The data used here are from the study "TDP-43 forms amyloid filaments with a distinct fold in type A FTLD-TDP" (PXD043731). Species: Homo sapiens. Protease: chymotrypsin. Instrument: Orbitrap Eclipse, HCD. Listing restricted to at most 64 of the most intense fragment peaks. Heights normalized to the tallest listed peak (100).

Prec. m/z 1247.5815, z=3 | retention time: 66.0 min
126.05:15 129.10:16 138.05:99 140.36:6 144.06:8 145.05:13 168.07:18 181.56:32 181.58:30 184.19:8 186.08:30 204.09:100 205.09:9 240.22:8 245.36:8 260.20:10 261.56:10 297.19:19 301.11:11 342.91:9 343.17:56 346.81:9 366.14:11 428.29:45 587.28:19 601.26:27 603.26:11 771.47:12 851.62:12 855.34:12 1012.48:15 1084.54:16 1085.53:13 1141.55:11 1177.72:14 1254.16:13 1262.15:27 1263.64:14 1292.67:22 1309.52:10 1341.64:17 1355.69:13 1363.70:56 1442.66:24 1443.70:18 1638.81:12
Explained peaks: 138.05 HexNAc fragment oxonium; 144.06 HexNAc fragment oxonium; 168.07 HexNAc-2H2O oxonium; 186.08 HexNAc-H2O oxonium; 204.09 HexNAc oxonium; 260.20 y2; 297.19 int. PAK; 343.17 b3; 366.14 HexHexNAc oxonium; 428.29 y4; 771.47 y7; 1084.54 b10; 1141.55 b11; 1262.15 Y0^2+; 1341.64 b13; 1363.70 Y1^2+; 1442.66 b14; 1638.81 b16
Suggested sequence: RADGTVNQIEGEATPVN[Glycan:HexNAc2Hex5]LTEPAKL as its M+1 isotope
Confidence in the match: 90%
Not ruled out: none found
Chemical formula: C153H255N33O74; Monoisotopic mass: 3738.7205 Da; Intensity explained: 59%; Taxon: Homo sapiens; Observed mass: 3739.723 Da (M+1 peak)